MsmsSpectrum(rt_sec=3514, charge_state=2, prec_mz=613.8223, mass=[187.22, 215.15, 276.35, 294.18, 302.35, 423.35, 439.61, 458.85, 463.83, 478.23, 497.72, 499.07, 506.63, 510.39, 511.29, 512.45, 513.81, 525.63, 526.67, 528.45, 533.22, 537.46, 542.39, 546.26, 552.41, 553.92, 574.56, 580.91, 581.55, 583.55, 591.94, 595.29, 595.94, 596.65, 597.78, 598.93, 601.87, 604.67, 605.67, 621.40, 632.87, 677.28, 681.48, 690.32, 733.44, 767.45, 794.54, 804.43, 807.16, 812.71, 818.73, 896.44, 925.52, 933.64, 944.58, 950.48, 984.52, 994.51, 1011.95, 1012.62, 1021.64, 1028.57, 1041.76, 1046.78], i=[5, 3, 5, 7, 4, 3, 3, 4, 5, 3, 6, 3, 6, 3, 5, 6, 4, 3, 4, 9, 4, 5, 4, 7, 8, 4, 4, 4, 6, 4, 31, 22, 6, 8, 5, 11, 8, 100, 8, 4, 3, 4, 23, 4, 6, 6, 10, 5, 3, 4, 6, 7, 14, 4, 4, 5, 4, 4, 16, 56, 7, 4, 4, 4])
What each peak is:
ion	m/z
a2	187.22
b2	215.15
y2-H2O	276.35
b3	302.35
y3	423.35
b5-H2O	528.45
y4	552.41
prec-H2O 2+	604.67
y5	681.48
y6	794.54
b7	804.43
y7	925.52
b8	933.64
y8-H2O	994.51
y8	1012.62
b9-H2O	1028.57
Leading candidate: TLSMIEEEIR[+6.0201] (prob. 0.99)
Modified residues: a heavy SILAC label on R10
Theoretical neutral mass: 1225.6320 Da
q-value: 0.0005
Protein match: PALM2-AKAP2 fusion protein (Pakap, O54931)
Protein positions: 934-943
Organism: Mus musculus
Order not shown by the fragments: T1-L2, I9-R10

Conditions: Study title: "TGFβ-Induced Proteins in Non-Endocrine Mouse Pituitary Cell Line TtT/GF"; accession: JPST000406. Sampled organism(s): Mus musculus. Digestion of the proteins employed trypsin. The spectra were recorded on LTQ Orbitrap. Fragments were measured at unit resolution, so match them within 0.5 m/z.